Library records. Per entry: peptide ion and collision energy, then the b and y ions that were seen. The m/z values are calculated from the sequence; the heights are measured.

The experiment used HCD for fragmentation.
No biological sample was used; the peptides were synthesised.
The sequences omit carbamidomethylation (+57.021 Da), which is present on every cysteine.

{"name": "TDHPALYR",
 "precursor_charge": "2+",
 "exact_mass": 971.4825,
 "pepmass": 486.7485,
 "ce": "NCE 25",
 "ms2": {"175.12": [28, "y1"], "217.08": [29, "b2"], "310.18": [49, "y5++"], "338.18": [15, "y2"], "354.14": [441, "b3"], "378.71": [626, "y6++"], "436.22": [56, "y7++"], "451.19": [9, "b4"], "451.27": [21, "y3"], "522.23": [11, "b5"], "522.30": [59, "y4"], "619.36": [999, "y5"], "635.31": [15, "b6"], "756.42": [53, "y6"], "798.38": [11, "b7"], "871.44": [4, "y7"]}}

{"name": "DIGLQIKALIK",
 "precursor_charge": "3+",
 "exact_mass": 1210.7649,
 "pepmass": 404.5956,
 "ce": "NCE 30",
 "ms2": {"147.11": [519, "y1"], "229.12": [178, "b2"], "260.20": [133, "y2"], "373.28": [52, "y3"], "407.28": [151, "y7++"], "444.32": [185, "y4"], "463.82": [139, "y8++"], "492.33": [999, "y9++"], "572.41": [256, "y5"], "685.50": [457, "y6"], "813.56": [328, "y7"]}}

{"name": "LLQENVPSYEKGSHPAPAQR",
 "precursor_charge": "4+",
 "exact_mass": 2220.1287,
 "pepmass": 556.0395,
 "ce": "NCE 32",
 "ms2": {"175.12": [31, "y1"], "227.18": [117, "b2"], "236.14": [36, "y4++"], "320.18": [106, "y6++"], "355.23": [36, "b3"], "374.21": [8, "y3"], "388.71": [8, "y7++"], "432.23": [5, "y8++"], "447.56": [6, "y12+++"], "460.74": [22, "y9++"], "471.27": [340, "y4"], "476.57": [8, "y13+++"], "484.28": [15, "b4"], "508.92": [346, "y14+++"], "524.79": [69, "y10++"], "528.27": [20, "b14+++"], "541.95": [27, "y15+++"], "584.30": [17, "b16+++"], "589.31": [35, "y11++"], "598.32": [8, "b5"], "622.97": [30, "y17+++"], "639.36": [281, "y6"], "665.66": [35, "y18+++"], "670.84": [63, "y12++"], "697.39": [7, "b6"], "703.36": [19, "y19+++"], "714.35": [108, "y13++"], "762.88": [999, "y14++"], "776.42": [34, "y7"], "812.42": [49, "y15++"], "863.45": [16, "y8"], "869.44": [66, "y16++"], "920.47": [72, "y9"], "933.96": [35, "y17++"], "1048.56": [16, "y10"]}}

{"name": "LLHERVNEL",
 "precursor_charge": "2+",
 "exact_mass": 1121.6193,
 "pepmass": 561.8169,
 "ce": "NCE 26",
 "ms2": {"132.10": [13, "y1"], "227.18": [50, "b2"], "261.14": [14, "y2"], "364.23": [102, "b3"], "375.19": [11, "y3"], "431.75": [50, "b7++"], "448.73": [999, "y7++"], "493.28": [14, "b4"], "496.27": [265, "b8++"], "505.27": [193, "y8++"], "630.36": [43, "y5"], "649.38": [22, "b5"], "748.45": [36, "b6"], "759.40": [179, "y6"], "862.49": [35, "b7"], "896.46": [305, "y7"], "991.53": [29, "b8"], "1009.54": [23, "y8"]}}

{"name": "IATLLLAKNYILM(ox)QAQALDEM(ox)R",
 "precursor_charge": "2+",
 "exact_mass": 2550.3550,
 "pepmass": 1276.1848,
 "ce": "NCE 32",
 "ms2": {"175.12": [297, "y1"], "185.13": [166, "b2"], "286.18": [706, "b3"], "322.15": [164, "y2"], "399.26": [999, "b4"], "451.20": [379, "y3"], "512.34": [900, "b5"], "566.22": [227, "y4"], "625.43": [345, "b6"], "938.60": [268, "b9"], "949.44": [206, "y8"]}}

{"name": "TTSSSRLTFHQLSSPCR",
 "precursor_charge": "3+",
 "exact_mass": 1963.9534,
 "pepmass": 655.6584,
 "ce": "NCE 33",
 "ms2": {"175.12": [557, "y1"], "203.10": [154, "b2"], "432.20": [240, "y3"], "492.74": [109, "y8++"], "519.23": [195, "y4"], "559.78": [266, "b10++"], "606.27": [999, "y5"], "623.81": [662, "b11++"], "680.35": [133, "b12++"], "719.35": [927, "y6"], "838.42": [149, "y14++"], "847.41": [701, "y7"], "881.94": [583, "y15++"], "932.46": [198, "y16++"], "981.50": [583, "b9"], "1118.56": [165, "b10"]}}

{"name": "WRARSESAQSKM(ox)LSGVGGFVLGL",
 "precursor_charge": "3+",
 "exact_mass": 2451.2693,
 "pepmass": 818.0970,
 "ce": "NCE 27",
 "ms2": {"132.10": [235, "y1"], "189.12": [338, "y2"], "302.21": [301, "y3"], "401.28": [73, "y4"], "536.77": [147, "b9++"], "644.33": [106, "b11++"], "717.85": [79, "b12++"], "774.39": [299, "b13++"], "895.95": [144, "b16++"], "924.46": [101, "b17++"], "952.97": [215, "b18++"], "1026.51": [774, "b19++"], "1055.55": [135, "y21++"], "1076.04": [999, "b20++"], "1132.58": [231, "b21++"], "1161.09": [111, "b22++"]}}

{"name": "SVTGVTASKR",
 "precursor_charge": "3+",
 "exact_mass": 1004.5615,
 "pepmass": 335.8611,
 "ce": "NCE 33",
 "ms2": {"175.12": [490, "y1"], "187.11": [130, "b2"], "231.15": [25, "y4++"], "281.67": [157, "y5++"], "303.21": [51, "y2"], "359.71": [34, "y7++"], "390.25": [263, "y3"], "461.28": [409, "y4"], "562.33": [999, "y5"], "661.40": [143, "y6"], "718.42": [168, "y7"]}}

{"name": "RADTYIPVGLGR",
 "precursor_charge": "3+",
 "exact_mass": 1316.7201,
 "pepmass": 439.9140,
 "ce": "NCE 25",
 "ms2": {"175.12": [10, "y1"], "232.14": [10, "y2"], "299.69": [624, "y6++"], "304.15": [7, "b5++"], "343.17": [29, "b3"], "345.22": [14, "y3"], "356.23": [15, "y7++"], "360.69": [9, "b6++"], "402.25": [338, "y4"], "409.21": [11, "b7++"], "444.22": [114, "b4"], "501.31": [154, "y5"], "598.37": [999, "y6"], "607.28": [901, "b5"], "711.45": [12, "y7"], "720.37": [432, "b6"], "973.51": [2, "b9"]}}

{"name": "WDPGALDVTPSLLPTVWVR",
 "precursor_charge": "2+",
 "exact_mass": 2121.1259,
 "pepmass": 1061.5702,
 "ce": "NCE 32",
 "ms2": {"175.12": [66, "y1"], "274.19": [21, "y2"], "302.11": [45, "b2"], "456.19": [6, "b4"], "460.27": [73, "y3"], "527.22": [65, "b5"], "559.34": [18, "y4"], "640.31": [56, "b6"], "660.38": [4, "y5"], "755.34": [18, "b7"], "757.44": [275, "y6"], "854.40": [40, "b8"], "870.52": [92, "y7"], "911.02": [40, "y17++"], "955.45": [22, "b9"], "983.60": [33, "y8"], "1070.64": [57, "y9"], "1167.69": [999, "y10"], "1268.74": [437, "y11"], "1367.80": [225, "y12"], "1482.83": [254, "y13"], "1595.92": [126, "y14"], "1666.95": [30, "y15"], "1723.97": [31, "y16"], "1821.03": [24, "y17"]}}

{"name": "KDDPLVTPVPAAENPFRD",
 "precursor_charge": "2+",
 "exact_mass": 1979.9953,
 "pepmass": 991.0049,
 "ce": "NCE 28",
 "ms2": {"244.13": [97, "b2"], "290.15": [14, "y2"], "359.16": [999, "b3"], "437.21": [6, "y3"], "456.21": [35, "b4"], "508.74": [23, "y9++"], "534.27": [128, "y4"], "569.29": [242, "b5"], "606.80": [8, "y11++"], "648.31": [143, "y5"], "657.33": [16, "y12++"], "668.36": [856, "b6"], "769.41": [631, "b7"], "777.35": [43, "y6"], "811.93": [331, "y15++"], "848.39": [57, "y7"], "866.46": [21, "b8"], "869.44": [30, "y16++"], "919.43": [17, "y8"], "924.49": [109, "b17++"], "926.96": [10, "y17++"], "965.53": [225, "b9"], "1016.48": [525, "y9"], "1115.55": [33, "y10"], "1133.62": [13, "b11"], "1212.60": [941, "y11"], "1313.65": [612, "y12"], "1333.70": [19, "b13"], "1412.72": [72, "y13"]}}

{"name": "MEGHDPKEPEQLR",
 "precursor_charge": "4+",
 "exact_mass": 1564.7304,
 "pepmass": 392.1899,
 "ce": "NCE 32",
 "ms2": {"175.12": [382, "y1"], "228.09": [38, "b4++"], "261.09": [19, "b2"], "285.60": [25, "b5++"], "288.20": [453, "y2"], "321.68": [319, "y5++"], "416.26": [603, "y3"], "450.25": [77, "y7++"], "455.17": [26, "b4"], "462.70": [26, "b8++"], "498.78": [236, "y8++"], "545.30": [210, "y4"], "570.20": [123, "b5"], "642.36": [999, "y5"], "771.40": [357, "y6"], "899.49": [89, "y7"], "996.55": [26, "y8"]}}

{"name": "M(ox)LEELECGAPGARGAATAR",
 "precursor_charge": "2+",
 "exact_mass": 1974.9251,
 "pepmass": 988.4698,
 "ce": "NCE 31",
 "ms2": {"175.12": [636, "y1"], "261.13": [179, "b2"], "390.17": [171, "b3"], "418.24": [56, "y4"], "464.26": [168, "y10++"], "499.78": [114, "y11++"], "519.21": [172, "b4"], "528.29": [221, "y12++"], "546.30": [278, "y6"], "608.30": [999, "y13++"], "632.30": [56, "b5"], "672.83": [84, "y14++"], "729.37": [755, "y15++"], "793.89": [894, "y16++"], "858.41": [140, "y17++"], "914.95": [468, "y18++"], "927.51": [169, "y10"], "1049.43": [89, "b9"], "1055.57": [55, "y12"], "1801.82": [70, "b18"]}}

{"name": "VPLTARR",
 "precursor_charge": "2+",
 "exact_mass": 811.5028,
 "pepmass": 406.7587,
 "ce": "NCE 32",
 "ms2": {"175.12": [221, "y1"], "197.13": [35, "b2"], "357.22": [999, "y6++"], "503.30": [75, "y4"], "616.39": [112, "y5"], "638.40": [26, "b6"], "713.44": [43, "y6"]}}